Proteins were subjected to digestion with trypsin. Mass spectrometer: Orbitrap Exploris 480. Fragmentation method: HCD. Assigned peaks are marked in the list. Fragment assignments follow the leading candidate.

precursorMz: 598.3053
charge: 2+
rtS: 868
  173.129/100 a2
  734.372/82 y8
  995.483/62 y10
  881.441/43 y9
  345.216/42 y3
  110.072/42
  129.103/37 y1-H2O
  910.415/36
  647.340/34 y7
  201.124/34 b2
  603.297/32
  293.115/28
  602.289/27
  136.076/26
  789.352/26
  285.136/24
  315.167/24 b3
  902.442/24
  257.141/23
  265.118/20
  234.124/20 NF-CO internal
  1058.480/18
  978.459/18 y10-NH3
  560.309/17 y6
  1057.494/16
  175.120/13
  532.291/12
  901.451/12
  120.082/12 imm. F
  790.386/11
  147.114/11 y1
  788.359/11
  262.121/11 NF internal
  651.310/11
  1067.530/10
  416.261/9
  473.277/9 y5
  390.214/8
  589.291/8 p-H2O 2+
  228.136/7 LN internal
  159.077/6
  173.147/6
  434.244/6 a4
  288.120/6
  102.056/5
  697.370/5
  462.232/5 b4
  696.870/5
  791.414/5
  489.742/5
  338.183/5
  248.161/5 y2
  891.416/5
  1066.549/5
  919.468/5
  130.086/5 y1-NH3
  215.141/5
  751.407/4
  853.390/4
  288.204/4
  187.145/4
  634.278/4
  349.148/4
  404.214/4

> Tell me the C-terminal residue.
Lysine [K].

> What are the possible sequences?
  SLNFSSSGAPTK	0.99

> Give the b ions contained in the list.
b2, b3 and b4.

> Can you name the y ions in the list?
y1, y2, y3, y5, y6, y7, y8, y9 and y10.

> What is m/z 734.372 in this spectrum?
m/z 734.372 represents y8, namely the last 8 residues (SSSGAPTK), charge 1+.